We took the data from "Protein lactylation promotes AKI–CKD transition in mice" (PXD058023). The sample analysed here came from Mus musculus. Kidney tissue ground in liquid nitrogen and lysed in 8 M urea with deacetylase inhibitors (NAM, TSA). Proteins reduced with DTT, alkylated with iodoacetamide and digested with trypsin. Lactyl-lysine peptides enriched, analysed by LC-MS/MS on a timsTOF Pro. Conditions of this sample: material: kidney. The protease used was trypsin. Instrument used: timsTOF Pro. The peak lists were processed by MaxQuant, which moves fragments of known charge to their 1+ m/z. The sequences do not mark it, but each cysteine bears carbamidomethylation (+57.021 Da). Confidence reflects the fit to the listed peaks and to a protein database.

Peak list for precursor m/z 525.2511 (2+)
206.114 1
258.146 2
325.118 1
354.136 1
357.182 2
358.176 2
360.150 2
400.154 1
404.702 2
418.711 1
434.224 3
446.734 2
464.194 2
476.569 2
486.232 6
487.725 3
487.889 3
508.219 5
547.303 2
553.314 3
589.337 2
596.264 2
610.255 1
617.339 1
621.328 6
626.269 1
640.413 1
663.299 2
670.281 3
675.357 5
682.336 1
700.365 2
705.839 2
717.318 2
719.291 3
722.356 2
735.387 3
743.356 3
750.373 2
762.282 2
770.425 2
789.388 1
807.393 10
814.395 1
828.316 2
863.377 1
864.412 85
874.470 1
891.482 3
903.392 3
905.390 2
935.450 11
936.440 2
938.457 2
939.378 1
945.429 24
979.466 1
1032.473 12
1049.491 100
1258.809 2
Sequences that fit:
  NAGGEK(hib)MEK (probable, 90%)
Modifications: hydroxyisobutyrylation on K6 | Molecular formula: C42H72N12O17S | Theoretical neutral mass: 1048.4859 Da | Share of listed intensity explained: 61% | Backbone bonds with an ion: 6 of 8 | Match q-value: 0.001 | Protein's organism: Mus musculus | Precursor neutral mass: 1048.488 Da | Stretches of unproven order: K6-E8
Peak labels: 1049.49 -> precursor; 864.41 -> y7; 935.45 -> y8; 807.39 -> y6; 621.33 -> y4; 903.39 -> b8; 750.37 -> y5; 258.15 -> y2-H2O; 789.39 -> y6-H2O